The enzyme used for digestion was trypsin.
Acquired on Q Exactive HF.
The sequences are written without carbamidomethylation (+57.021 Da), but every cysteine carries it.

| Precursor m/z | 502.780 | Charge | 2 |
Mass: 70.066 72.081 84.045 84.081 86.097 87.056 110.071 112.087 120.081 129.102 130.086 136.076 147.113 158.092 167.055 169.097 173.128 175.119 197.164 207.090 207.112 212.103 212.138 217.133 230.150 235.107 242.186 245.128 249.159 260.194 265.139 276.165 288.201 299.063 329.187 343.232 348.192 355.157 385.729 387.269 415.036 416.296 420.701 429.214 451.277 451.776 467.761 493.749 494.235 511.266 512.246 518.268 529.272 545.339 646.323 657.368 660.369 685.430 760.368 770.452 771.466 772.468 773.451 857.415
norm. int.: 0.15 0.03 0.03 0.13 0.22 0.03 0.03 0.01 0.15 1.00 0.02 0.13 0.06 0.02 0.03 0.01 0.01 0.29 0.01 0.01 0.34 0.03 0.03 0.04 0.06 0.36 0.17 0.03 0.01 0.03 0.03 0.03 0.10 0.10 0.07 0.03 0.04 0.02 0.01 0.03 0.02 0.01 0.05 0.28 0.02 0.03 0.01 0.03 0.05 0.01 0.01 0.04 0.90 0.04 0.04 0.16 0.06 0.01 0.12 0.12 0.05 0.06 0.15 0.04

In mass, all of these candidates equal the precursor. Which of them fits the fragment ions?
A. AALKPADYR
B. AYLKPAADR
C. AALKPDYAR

It's B: AYLKPAADR. Matched fragment ions of the b and y series: 1 for A, 9 for B and 1 for C.

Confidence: probable, 95%
Labelled peaks: 529.27 y5; 235.11 b2; 207.11 a2; 175.12 y1; 86.10 Imm-L/I; 242.19 internal LK; 657.37 y6; 70.07 Imm-P; 84.08 Imm-K-NH3; 136.08 Imm-Y; 770.45 y7; 329.19 y6(2+); 348.19 b3; 265.14 y5(2+); 355.16 internal PAAD; 158.09 y1-NH3; 512.25 y5-NH3; 112.09 Imm-R-NH3; 385.73 y7(2+); 169.10 internal PA; 511.27 y5-H2O
Probably mixed in: FPNQNQTR, charge 2, m/z 502.75; its peaks: 245.13 b2; 276.17 y2; 518.27 y4; 646.32 y5; 760.37 y6; 857.42 y7